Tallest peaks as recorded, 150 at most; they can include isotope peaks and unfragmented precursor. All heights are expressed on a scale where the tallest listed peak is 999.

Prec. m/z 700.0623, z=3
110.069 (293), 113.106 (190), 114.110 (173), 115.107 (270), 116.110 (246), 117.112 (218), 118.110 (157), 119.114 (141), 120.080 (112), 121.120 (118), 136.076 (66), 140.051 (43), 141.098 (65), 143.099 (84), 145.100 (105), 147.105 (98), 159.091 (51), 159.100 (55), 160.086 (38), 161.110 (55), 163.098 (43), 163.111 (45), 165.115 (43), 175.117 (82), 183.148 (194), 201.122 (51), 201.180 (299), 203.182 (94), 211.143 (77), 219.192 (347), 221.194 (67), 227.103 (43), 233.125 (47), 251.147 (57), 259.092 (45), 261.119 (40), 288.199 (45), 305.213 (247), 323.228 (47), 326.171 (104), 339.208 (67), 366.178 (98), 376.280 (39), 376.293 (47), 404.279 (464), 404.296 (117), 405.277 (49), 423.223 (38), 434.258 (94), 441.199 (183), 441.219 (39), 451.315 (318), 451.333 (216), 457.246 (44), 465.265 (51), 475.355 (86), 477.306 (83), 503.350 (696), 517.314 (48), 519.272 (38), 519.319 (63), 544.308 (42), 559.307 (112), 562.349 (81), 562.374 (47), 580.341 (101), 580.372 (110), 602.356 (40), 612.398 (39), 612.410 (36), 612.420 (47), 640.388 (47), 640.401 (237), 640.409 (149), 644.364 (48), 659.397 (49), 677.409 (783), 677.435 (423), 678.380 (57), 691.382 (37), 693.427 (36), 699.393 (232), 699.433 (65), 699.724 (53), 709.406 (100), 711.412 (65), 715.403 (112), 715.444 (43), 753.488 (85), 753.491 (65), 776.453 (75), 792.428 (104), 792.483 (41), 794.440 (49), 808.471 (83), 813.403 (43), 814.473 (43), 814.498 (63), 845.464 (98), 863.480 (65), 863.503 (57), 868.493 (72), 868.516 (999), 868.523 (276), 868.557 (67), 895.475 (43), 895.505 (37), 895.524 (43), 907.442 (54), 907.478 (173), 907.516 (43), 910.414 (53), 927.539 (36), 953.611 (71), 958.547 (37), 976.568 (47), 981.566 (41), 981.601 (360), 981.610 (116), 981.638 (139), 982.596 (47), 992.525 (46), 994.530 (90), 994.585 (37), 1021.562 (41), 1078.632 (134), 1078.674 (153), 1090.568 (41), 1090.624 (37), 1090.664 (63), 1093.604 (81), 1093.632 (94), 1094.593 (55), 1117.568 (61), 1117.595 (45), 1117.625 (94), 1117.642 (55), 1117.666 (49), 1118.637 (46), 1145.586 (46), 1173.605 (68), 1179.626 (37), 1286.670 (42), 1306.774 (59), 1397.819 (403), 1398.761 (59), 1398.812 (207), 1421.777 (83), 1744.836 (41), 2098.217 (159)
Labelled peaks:
  451.315 y1
  580.372 y2
  677.409 y3
  339.208 y3^2
  792.428 y4
  907.478 y5
  1117.595 y7
  559.307 y7^2
  404.279 b1
  503.350 b2
  640.409 b3
  753.491 b4
  868.516 b5
  981.601 b6
  1078.674 b7
  1306.774 b9
  1421.777 b10
  711.412 b10^2
  562.349 y2-18
  659.397 y3-18
  376.293 a1
  475.355 a2
  612.420 a3
  953.611 a6
  183.148 internal LP-28
  211.143 internal LP
  227.103 internal PE
  326.171 internal DLP
  366.178 internal HLD
  441.199 internal PIDD
  110.069 imm H
  305.213 whole tag
  113.106 reporter ion
  114.110 reporter ion
  115.107 reporter ion
  116.110 reporter ion
  117.112 reporter ion
  118.110 reporter ion
  119.114 reporter ion
  121.120 reporter ion
Peptide: (+304.21)-VVHLDLPIDDPEK(+304.21)
Confidence: 99%
Runners-up: none found
Modified residues: an iTRAQ 8-plex tag on the N-terminus and an iTRAQ 8-plex tag on K13 | Calculated mass: 2097.1931 Da | Mass error: -13.4 ppm | Explained intensity: 47% | Bonds covered: 12 of 12 | Stretches of unproven order: none

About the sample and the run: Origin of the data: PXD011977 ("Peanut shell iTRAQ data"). Sample: Arachis hypogaea. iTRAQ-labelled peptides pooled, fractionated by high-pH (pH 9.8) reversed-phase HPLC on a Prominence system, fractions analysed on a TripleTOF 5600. Sample details: run type: fraction series; material: shell; extract: high-pH reversed-phase peptide fraction; itraq channels: mixed treatment conditions. The sample was digested using trypsin. The instrument used was TripleTOF 5600.